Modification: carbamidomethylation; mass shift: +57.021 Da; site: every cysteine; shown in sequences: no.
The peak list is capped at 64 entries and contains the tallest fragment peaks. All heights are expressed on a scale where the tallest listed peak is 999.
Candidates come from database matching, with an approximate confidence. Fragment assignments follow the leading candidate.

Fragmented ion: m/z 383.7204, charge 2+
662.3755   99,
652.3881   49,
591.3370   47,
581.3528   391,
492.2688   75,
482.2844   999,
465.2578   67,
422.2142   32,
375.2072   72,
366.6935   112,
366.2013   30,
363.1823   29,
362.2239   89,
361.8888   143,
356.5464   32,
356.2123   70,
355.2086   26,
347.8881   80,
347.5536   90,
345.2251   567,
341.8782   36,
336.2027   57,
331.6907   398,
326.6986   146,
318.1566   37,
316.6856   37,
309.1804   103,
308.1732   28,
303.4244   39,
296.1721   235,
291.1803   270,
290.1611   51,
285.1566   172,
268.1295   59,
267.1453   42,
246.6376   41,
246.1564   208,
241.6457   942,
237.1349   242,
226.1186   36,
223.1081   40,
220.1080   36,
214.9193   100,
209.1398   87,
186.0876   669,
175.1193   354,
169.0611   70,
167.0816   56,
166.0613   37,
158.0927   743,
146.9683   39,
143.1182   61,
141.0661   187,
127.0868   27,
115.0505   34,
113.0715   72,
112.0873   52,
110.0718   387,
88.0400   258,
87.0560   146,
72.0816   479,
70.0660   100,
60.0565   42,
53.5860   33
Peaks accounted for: 175.12 [y1], 246.16 [y2], 345.23 [y3], 482.28 [y4], 241.65 [y4^2], 581.35 [y5], 291.18 [y5^2], 652.39 [y6], 326.70 [y6^2], 186.09 [b2], 285.16 [b3], 422.21 [b4], 465.26 [y4-NH3], 169.06 [b2-NH3], 267.15 [b3-H2O], 268.13 [b3-NH3], 87.06 [a1], 158.09 [a2], 375.21 [parent-NH3^2], 209.14 [int VH-CO], 237.13 [int VH], 308.17 [int AVH], 336.20 [int VHV], 72.08 [V immonium], 110.07 [H immonium], 112.09 [R-NH3 immonium]
First choice: NAVHVAR
Match confidence: 0.99
Mods: none; Calculated monoisotopic mass: 765.4246 Da; Mass error: +2.2 ppm; Matched intensity: 71%; Backbone bonds with an ion: 6 of 6; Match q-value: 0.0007; Stretches of unproven order: none

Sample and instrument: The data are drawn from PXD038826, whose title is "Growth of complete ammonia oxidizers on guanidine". Material from Candidatus Nitrospira inopinata was analysed. Peptides were produced with trypsin as the protease. Spectra from Q Exactive HF, fragmentation method HCD.